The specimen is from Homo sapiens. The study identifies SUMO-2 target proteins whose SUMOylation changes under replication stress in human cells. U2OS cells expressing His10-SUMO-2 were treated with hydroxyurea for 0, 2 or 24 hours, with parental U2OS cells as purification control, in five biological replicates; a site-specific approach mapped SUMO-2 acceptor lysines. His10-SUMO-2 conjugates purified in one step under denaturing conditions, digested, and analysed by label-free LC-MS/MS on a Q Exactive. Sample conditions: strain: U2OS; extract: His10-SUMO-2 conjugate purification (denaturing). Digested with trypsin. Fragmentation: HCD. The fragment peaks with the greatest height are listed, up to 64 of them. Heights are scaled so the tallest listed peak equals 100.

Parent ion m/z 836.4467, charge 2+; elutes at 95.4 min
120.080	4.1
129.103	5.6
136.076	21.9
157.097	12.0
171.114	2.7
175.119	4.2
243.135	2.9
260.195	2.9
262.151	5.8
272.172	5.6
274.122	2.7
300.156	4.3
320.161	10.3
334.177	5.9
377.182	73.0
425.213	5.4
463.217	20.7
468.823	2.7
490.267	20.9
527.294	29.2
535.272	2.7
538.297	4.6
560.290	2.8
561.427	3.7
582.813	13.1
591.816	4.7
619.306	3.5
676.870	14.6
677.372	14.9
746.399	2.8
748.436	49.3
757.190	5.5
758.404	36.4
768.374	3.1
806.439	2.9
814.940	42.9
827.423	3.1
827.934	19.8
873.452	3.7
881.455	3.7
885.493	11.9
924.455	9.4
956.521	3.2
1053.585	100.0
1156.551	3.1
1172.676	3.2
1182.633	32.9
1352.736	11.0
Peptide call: [+43.0058]-LYGLEPAHPLLYSR - high
Error: +0.5 ppm
From protein: Probable fibrosin-1 (FBRS, Q9HAH7)
Location: 395-408
Organism: Homo sapiens
Neutral mass: 1670.879 Da
Stretches of unproven order: P9-L10
Interpreted peaks:
120.080	4.1 <unknown>
129.103	5.6 <a1>
136.076	21.9 <imm(Y)>
157.097	12.0 <b1>
171.114	2.7 <internal GL>
175.119	4.2 <y1>
243.135	2.9 <internal LE>
260.195	2.9 <unknown>
262.151	5.8 <y2>
272.172	5.6 <unknown>
274.122	2.7 <unknown>
300.156	4.3 <internal GLE>
320.161	10.3 <b2>
334.177	5.9 <internal YGL>
377.182	73.0 <b3>
425.213	5.4 <y3>
463.217	20.7 <internal YGLE>
468.823	2.7 <unknown>
490.267	20.9 <b4>
527.294	29.2 <y9^2+>
535.272	2.7 <unknown>
538.297	4.6 <y4>
560.290	2.8 <unknown>
561.427	3.7 <unknown>
582.813	13.1 <y10-H2O^2+>
591.816	4.7 <y10^2+>
619.306	3.5 <b5>
676.870	14.6 <y12^2+>
677.372	14.9 <y12^2+ 13C>
746.399	2.8 <unknown>
748.436	49.3 <y6>
757.190	5.5 <unknown>
758.404	36.4 <y13^2+>
768.374	3.1 <unknown>
806.439	2.9 <unknown>
814.940	42.9 <unknown>
827.423	3.1 <unknown>
827.934	19.8 <precursor-NH3^2+>
873.452	3.7 <unknown>
881.455	3.7 <unknown>
885.493	11.9 <y7>
924.455	9.4 <b8>
956.521	3.2 <y8>
1053.585	100.0 <y9>
1156.551	3.1 <unknown>
1172.676	3.2 <unknown>
1182.633	32.9 <y10>
1352.736	11.0 <y12>